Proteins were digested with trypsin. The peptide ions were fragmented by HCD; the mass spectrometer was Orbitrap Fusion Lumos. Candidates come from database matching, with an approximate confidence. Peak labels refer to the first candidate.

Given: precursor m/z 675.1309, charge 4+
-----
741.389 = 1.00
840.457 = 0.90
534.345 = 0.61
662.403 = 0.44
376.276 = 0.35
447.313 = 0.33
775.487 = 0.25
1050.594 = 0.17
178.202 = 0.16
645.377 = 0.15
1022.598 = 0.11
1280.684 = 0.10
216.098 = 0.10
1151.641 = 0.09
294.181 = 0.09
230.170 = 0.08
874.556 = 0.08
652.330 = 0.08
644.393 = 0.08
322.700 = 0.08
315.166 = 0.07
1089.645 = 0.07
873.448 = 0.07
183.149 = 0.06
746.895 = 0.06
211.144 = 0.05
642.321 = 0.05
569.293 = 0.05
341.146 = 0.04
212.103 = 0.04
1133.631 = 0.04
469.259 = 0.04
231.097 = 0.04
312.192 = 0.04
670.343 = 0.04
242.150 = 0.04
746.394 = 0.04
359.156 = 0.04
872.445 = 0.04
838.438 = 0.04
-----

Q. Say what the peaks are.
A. b7 at 741.389, b8 at 840.457, y3 at 534.345, y4 at 662.403, y1 at 376.276, y2 at 447.313, y5 at 775.487, b10 at 1050.594, a10 at 1022.598, b12 at 1280.684, int. SQ at 216.098, b11 at 1151.641, int. PLT-H2O at 294.181, tag ion at 230.170, y6 at 874.556, y4-H2O at 644.393, y4-H2O 2+ at 322.700, int. VSQ at 315.166, y8 at 1089.645, int. PL-CO at 183.149, b14-H2O 2+ isotope at 746.895, int. PL at 211.144, int. PLTEQ at 569.293, int. TEQ-H2O at 341.146, b11-H2O at 1133.631, b9 2+ at 469.259, int. TE at 231.097, int. PLT at 312.192, int. PLTEQT at 670.343, int. LQ at 242.150, b14-H2O 2+ at 746.394, int. TEQ at 359.156

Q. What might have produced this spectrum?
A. VALRGEDVPLTEQTVSQVLQSAK[TMT6plex]
How sure: very high